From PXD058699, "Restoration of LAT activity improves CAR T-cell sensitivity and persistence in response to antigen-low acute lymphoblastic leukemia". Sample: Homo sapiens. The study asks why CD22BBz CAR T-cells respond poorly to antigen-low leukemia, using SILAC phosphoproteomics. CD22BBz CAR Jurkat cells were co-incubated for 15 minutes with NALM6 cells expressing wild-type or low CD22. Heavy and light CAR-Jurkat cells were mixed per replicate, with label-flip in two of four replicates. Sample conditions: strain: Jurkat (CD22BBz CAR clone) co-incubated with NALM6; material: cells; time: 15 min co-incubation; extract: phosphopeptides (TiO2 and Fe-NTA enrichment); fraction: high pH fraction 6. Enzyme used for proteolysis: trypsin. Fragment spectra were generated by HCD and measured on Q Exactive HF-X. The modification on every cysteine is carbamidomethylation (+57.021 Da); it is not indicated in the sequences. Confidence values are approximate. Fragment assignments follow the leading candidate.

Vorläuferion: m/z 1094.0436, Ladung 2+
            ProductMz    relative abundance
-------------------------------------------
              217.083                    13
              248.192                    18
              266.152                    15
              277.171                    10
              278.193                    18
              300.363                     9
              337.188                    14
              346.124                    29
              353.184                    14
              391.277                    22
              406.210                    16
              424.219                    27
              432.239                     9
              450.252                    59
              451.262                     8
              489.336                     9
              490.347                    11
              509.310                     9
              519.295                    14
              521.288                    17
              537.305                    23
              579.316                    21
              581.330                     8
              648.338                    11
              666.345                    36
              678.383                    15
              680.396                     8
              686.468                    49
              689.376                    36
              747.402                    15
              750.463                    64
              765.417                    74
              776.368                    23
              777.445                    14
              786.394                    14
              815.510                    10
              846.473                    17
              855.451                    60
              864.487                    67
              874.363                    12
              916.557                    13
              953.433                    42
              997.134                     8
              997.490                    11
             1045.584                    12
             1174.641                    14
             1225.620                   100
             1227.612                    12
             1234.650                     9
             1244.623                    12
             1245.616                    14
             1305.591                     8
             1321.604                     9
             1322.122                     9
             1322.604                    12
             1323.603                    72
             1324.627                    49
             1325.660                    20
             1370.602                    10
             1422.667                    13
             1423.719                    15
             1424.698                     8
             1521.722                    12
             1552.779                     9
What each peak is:
y4 450.252
y5 521.288
y7 689.376
y9 953.433
y12 1323.603
y13 1422.667
y14 1521.722
b4 353.184
b5 424.219
b6 537.305
b7 666.345
b8 765.417
b9 864.487
b12 1234.650
y4-H2O 432.239
y9-H3PO4 855.451
y12-H3PO4 1225.620
y12-H2O 1305.591
y15-H3PO4 1552.779
b5-H2O 406.210
b6-H2O 519.295
b7-H2O 648.338
b8-H2O 747.402
b9-H2O 846.473
a6 509.310
PPA internal 266.152
PPAA internal 337.188
PPAALE internal 579.316
PAALEV internal 581.330
Top candidate: SPPAALEVVPCIPS[+79.9663]PAAPSDK[+4.0251] (confidence 0.99)
Precursor mass error: +4.3 ppm
Matched intensity: 59%
Bond coverage: 10 of 20
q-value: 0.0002
Taxon: Homo sapiens
Precursor neutral mass: 2186.073 Da